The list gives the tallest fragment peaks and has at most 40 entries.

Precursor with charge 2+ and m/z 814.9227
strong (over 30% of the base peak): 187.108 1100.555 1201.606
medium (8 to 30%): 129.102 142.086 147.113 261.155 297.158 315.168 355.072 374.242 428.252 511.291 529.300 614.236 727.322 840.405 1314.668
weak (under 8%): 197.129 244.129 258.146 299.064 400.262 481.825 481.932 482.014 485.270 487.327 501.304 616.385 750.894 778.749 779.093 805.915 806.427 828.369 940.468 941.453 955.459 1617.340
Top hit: GAK[Carboxymethyl]LTPEEEEILNK
Confidence in the match: 0.75
Could also be: none
Peak annotations:
ion	m/z
y1-H2O	129.102
y1	147.113
y2-NH3	244.129
int. AK[Carboxymethyl]	258.146
y2	261.155
b3-H2O	297.158
b3	315.168
y3	374.242
b4	428.252
y4	487.327
a5	501.304
b5-H2O	511.291
b5	529.300
int. PEEEE	614.236
int. PEEEEI	727.322
y12 2+	750.894
precursor-H2O 2+	805.915
y9	1100.555
y10	1201.606
y11	1314.668

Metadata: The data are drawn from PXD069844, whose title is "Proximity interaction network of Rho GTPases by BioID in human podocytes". The sample analysed here came from Homo sapiens. Experimental condition: material: immortalized podocytes, streptavidin pulldown; treatment: BioID bait Cdc42; genotype: wild type. The digesting enzyme was trypsin. Data were collected on Orbitrap Fusion.